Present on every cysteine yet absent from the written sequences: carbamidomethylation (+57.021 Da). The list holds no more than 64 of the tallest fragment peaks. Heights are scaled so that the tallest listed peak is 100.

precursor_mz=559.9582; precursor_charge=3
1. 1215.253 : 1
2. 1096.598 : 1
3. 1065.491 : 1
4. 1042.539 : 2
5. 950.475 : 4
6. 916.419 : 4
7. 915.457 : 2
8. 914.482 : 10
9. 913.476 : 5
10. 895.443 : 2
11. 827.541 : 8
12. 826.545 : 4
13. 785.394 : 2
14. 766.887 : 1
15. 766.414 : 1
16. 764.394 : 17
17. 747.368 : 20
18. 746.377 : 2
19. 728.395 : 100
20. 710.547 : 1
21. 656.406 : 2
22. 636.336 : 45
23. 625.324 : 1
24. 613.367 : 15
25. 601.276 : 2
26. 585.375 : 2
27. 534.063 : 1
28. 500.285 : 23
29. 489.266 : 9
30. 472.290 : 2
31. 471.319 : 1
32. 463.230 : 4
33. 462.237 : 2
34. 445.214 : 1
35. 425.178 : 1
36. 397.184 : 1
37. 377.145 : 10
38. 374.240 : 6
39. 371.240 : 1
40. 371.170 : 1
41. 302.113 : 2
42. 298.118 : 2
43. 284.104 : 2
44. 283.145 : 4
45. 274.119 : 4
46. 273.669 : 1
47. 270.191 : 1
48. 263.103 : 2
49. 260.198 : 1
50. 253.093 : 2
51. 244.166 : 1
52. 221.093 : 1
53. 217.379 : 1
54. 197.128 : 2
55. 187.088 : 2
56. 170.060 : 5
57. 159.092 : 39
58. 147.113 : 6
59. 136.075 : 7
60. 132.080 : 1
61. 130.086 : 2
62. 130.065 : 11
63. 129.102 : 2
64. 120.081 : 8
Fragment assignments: {"147.113": "y1", "260.198": "y2", "374.240": "y3", "489.266": "y4", "636.336": "y5", "764.394": "y6", "950.475": "y7", "1065.491": "y8", "270.191": "b2", "371.240": "b3", "500.285": "b4", "613.367": "b5", "728.395": "b6", "914.482": "b7", "1042.539": "b8", "129.102": "y1-H2O", "130.086": "y1-NH3", "746.377": "y6-H2O", "747.368": "y6-NH3", "472.290": "a4", "585.375": "a5", "263.103": "int(FD)", "274.119": "int(DW-CO)", "302.113": "int(DW)", "377.145": "int(FDN)", "120.081": "imm. F", "159.092": "imm. W"}
Peptide: RLTELDWQFDNIK
Probability: 0.99
Also possible: nothing close
Theoretical neutral mass: 1676.8522 Da
Precursor error: +0.3 ppm
Matched intensity: 78%
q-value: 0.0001
Residues the ladder does not order: R1-L2

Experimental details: Species listed for the study: Spodoptera frugiperda and Trichoplusia ni. Sample details: strain: High Five; material: cells; extract: tryptic peptides, high pH reversed-phase prefractionated; method: MaxQuant Andromeda peak list, HCD FTMS. Digestion was done with trypsin. Where isotope peaks gave a fragment's charge, it was converted to its singly charged m/z.